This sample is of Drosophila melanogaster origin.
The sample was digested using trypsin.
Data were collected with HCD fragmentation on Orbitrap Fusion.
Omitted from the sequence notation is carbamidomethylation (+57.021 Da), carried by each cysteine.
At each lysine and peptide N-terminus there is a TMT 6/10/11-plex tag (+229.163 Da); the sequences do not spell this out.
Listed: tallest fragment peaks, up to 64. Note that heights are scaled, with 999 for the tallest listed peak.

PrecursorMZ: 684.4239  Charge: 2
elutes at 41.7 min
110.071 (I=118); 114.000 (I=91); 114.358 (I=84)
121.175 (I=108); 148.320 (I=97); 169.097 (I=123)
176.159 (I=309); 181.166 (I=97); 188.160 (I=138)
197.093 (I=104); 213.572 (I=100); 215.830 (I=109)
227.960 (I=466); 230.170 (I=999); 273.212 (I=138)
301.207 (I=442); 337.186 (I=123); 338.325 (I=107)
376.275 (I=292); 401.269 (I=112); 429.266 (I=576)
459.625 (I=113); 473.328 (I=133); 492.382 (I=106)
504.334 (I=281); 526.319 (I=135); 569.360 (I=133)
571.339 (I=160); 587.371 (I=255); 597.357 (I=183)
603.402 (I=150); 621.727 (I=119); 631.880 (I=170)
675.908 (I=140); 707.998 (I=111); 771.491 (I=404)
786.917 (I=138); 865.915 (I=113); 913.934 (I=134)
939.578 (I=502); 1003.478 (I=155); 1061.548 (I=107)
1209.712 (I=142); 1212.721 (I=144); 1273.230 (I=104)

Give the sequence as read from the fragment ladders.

At charge 2+, a precursor m/z of 684.4239 gives a neutral mass of 1366.833 Da.

y series read C-terminus first; origin at water plus a proton (19.018):
y1 376.275: +357.257 = K(+229.16)
y2 504.334: +128.059 = Q
y3 603.402: +99.068 = V
y5 771.491: +168.089 = a gap that may be A + P (this step gives no order)
y7 939.578: +168.087 = a gap that may be A + P (this step gives no order)
Subtracting the last y ion from MH+: 428.26 = a gap that may be A + Q, after taking off the terminal +229.16 (this step gives no order)

b ladder from the N-terminus, baseline proton = 1.007:
b1 301.207: +300.200 = A with the terminal +229.16
b2 429.266: +128.059 = Q
b3 526.319: +97.053 = P
b4 597.357: +71.038 = A

That gives AQPA(168.089 Da)VQK; these steps do not settle the rest.

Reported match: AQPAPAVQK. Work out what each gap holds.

168.089 = PA (calculated 168.090)
The peptide's calculated mass is 1366.834 Da.

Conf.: 99%
Fragment annotation: [(230.170, "whole tag"), (273.212, "a1"), (301.207, "b1"), (337.186, "internal-PAPA"), (376.275, "y1"), (401.269, "a2"), (429.266, "b2"), (504.334, "y2"), (526.319, "b3"), (569.360, "a4"), (597.357, "b4"), (603.402, "y3"), (675.908, "precursor-NH3++"), (771.491, "y5"), (939.578, "y7")]